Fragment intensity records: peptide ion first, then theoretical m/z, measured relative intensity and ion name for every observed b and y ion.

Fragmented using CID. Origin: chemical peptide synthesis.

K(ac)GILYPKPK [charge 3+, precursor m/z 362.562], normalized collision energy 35
147.113; 1 [y1]
227.655; 3 [b4^2]
228.134; 4 [b2]
235.160; 27 [y4^2]
244.166; 15 [y2]
309.186; 1 [b5^2]
316.692; 6 [y5^2]
341.218; 28 [b3]
372.261; 4 [y3]
373.234; 3 [y6^2]
429.776; 5 [y7^2]
454.302; 79 [b4]
458.287; 16 [y8^2]
469.313; 100 [y4]
470.287; 15 [b8^2]
617.366; 9 [b5]
632.377; 6 [y5]
745.461; 2 [y6]

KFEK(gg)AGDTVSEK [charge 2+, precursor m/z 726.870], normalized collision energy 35
276.155; 12 [y2]
363.187; 34 [y3]
388.208; 4 [b6^2]
405.213; 10 [b3]
462.256; 6 [y4]
496.246; 1 [b8^2]
524.767; 16 [y9^2]
545.780; 7 [b9^2]
563.304; 72 [y5]
589.288; 6 [y10^2]
647.351; 19 [b4]
653.817; 9 [b11^2]
662.823; 77 [y11^2]
678.330; 8 [y6]
718.388; 100 [b5]
735.352; 23 [y7]
775.410; 5 [b6]
806.389; 50 [y8]
890.437; 50 [b7]
991.484; 7 [b8]
1048.527; 31 [y9]
1090.553; 28 [b9]
1177.570; 34 [y10]
1306.627; 15 [b11]
1324.638; 27 [y11]

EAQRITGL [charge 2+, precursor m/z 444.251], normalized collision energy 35
132.102; 14 [y1]
189.123; 100 [y2]
201.087; 5 [b2]
243.127; 2 [b4^2]
290.171; 75 [y3]
329.146; 5 [b3]
344.211; 48 [y6^2]
350.193; 6 [b6^2]
378.704; 82 [b7^2]
403.255; 17 [y4]
485.247; 5 [b4]
559.356; 22 [y5]
598.331; 20 [b5]
687.415; 12 [y6]
699.378; 32 [b6]
756.400; 11 [b7]

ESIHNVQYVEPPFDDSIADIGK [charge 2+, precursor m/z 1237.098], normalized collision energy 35
503.282; 2 [y5]
581.268; 2 [b5]
680.336; 5 [b6]
703.398; 7 [y7]
808.395; 6 [b7]
818.425; 9 [y8]
933.452; 3 [y9]
971.458; 8 [b8]
1070.526; 20 [b9]
1072.518; 7 [y19^2]
1080.521; 2 [y10]
1129.060; 3 [y20^2]
1135.534; 5 [b20^2]
1164.045; 2 [b21^2]
1172.576; 2 [y21^2]
1177.573; 5 [y11]
1199.569; 67 [b10]
1274.626; 100 [y12]
1296.622; 1 [b11]
1403.669; 21 [y13]
1502.737; 12 [y14]
1540.743; 2 [b13]
1655.770; 5 [b14]
1665.801; 14 [y15]
1770.797; 4 [b15]
1793.859; 5 [y16]
1892.928; 4 [y17]
1970.913; 2 [b17]

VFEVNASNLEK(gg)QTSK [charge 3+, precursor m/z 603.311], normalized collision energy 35
247.144; 8 [b2]
376.187; 4 [b3]
463.251; 1 [y4]
474.261; 1 [y7^2]
475.255; 2 [b4]
574.799; 4 [y9^2]
667.339; 13 [y11^2]
705.389; 2 [y5]
716.873; 15 [y12^2]
781.394; 100 [y13^2]
834.432; 2 [y6]
854.929; 10 [y14^2]

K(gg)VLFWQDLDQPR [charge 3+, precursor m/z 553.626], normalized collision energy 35
175.119; 3 [y1]
272.172; 48 [y2]
314.674; 9 [y5^2]
342.214; 11 [b2]
372.188; 11 [y6^2]
394.726; 32 [b5^2]
400.230; 21 [y3]
436.217; 27 [y7^2]
455.298; 14 [b3]
458.756; 58 [b6^2]
515.257; 100 [y4]
516.269; 78 [b7^2]
529.257; 11 [y8^2]
572.811; 67 [b8^2]
602.366; 27 [b4]
628.341; 26 [y5]
630.325; 28 [b9^2]
659.333; 13 [y10^2]
694.354; 50 [b10^2]
708.867; 2 [y11^2]
743.368; 87 [y6]
788.445; 22 [b5]
871.427; 4 [y7]
916.504; 8 [b6]
1031.531; 5 [b7]

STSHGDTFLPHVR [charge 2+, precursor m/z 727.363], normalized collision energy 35
274.187; 2 [y2]
276.119; 1 [b3]
384.729; 4 [y6^2]
411.246; 4 [y3]
413.178; 7 [b4]
470.199; 5 [b5]
508.299; 100 [y4]
521.277; 2 [y9^2]
522.243; 2 [b10^2]
585.226; 22 [b6]
589.807; 56 [y10^2]
621.383; 22 [y5]
633.323; 28 [y11^2]
640.307; 4 [b12^2]
683.847; 11 [y12^2]
686.274; 10 [b7]
768.452; 15 [y6]
833.342; 12 [b8]
869.499; 29 [y7]
946.427; 55 [b9]
984.526; 16 [y8]
1041.548; 53 [y9]
1043.479; 3 [b10]
1178.607; 4 [y10]
1180.538; 4 [b11]
1265.639; 2 [y11]
1279.607; 9 [b12]